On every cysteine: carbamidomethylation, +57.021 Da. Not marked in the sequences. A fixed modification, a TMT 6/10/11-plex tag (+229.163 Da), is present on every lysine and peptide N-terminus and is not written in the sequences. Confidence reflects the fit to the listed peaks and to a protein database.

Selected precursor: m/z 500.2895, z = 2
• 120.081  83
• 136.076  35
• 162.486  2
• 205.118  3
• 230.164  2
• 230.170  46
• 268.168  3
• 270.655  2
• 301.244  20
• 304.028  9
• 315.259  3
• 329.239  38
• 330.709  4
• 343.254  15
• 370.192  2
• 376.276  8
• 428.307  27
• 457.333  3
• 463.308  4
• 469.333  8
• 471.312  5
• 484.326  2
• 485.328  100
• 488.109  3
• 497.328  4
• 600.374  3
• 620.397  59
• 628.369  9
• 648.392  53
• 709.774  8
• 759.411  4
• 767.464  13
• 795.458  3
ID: VVGYFVS
Estimated confidence: strong
Elemental formula: C46[13C]4H75N8[15N]O12 | Intensity explained: 83% | Bond coverage: 5 of 6 | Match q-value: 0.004 | Taxon: Mus musculus
Interpreted peaks: imm. F (120.081), imm. Y (136.076), y2 (205.118), tag ion (230.170), a1 (301.244), b1 (329.239), b2 (428.307), a3 (457.333), b3 (485.328), a4 (620.397), b4 (648.392), a5 (767.464), b5 (795.458)

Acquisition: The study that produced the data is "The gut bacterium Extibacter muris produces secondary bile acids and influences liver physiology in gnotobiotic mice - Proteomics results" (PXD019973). The sample was sourced from Mus musculus. Peptides were generated by digestion with trypsin. The measurements were made on Q Exactive HF.